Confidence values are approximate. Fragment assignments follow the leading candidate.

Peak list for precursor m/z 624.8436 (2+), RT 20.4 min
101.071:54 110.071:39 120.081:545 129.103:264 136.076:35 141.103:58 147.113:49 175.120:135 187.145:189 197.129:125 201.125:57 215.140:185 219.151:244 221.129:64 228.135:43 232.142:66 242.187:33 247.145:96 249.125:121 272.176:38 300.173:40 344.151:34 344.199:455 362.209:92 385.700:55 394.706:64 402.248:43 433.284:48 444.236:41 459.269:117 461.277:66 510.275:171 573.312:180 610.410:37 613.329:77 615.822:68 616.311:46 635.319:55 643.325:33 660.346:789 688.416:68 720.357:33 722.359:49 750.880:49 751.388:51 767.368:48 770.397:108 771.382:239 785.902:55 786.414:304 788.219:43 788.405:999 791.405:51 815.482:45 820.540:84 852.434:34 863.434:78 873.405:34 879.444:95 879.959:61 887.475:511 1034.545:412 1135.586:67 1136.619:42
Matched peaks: 101.071 imm. Q; 120.081 imm. F; 175.120 y1; 187.145 a2; 197.129 b2-H2O; 215.140 b2; 219.151 internal FV-CO; 221.129 internal TF-CO; 228.135 internal VQ; 232.142 y2; 247.145 internal FV; 249.125 internal TF; 344.199 b3-H2O; 362.209 b3; 385.700 y8-H2O^2; 394.706 y8^2; 402.248 y4; 433.284 a4; 444.236 y9^2; 459.269 y5; 461.277 b4; 573.312 y6; 643.325 y7-NH3; 660.346 y7; 770.397 y8-H2O; 771.382 y8-NH3; 788.405 y8; 887.475 y9; 1034.545 y10; 1135.586 y11
Putative peptide: LTFVQSNGGIGR [99%]
Modifications: none | Molecular formula: C54H89N17O17 | Mass error: +8.3 ppm | Intensity explained: 73% | Cleavages seen: 10 of 11 | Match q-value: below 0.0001 | Observed mass: 1247.673 Da | Residues the ladder does not order: G9-I10

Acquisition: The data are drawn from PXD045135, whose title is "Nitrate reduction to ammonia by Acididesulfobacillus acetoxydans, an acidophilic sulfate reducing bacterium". The biological material was derived from Acididesulfobacillus acetoxydans. Sample details: strain: DSM 29876; material: cells; medium: anoxic basal medium with glycerol and yeast extract; time: mid-exponential phase; treatment: nitrate as electron acceptor (20 mM nitrate). Digestion of the proteins employed trypsin. Spectra were acquired by HCD fragmentation; the instrument was Orbitrap Exploris 480.